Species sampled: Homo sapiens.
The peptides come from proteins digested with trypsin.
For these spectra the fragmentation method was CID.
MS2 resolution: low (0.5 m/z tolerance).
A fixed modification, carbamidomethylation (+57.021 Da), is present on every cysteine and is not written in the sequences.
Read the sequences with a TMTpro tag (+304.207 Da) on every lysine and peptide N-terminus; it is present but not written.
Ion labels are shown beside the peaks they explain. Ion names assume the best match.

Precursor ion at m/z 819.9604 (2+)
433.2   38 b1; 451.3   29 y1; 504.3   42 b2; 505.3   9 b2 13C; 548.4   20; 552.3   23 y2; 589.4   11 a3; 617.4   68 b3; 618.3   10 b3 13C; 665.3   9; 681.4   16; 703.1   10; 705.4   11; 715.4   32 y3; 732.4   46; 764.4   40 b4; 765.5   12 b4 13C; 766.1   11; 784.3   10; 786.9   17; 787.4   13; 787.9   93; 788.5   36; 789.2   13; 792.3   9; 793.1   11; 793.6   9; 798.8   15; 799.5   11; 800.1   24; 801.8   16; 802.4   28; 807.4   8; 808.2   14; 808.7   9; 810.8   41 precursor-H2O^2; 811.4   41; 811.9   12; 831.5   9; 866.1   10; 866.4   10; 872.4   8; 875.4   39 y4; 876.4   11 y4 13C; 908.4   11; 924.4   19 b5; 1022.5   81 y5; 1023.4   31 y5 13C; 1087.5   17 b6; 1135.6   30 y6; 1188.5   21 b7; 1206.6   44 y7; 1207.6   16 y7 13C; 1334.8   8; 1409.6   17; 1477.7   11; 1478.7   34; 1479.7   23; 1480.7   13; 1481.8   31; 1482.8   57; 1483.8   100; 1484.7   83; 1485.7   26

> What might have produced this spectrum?
QAIFCYTK (99%)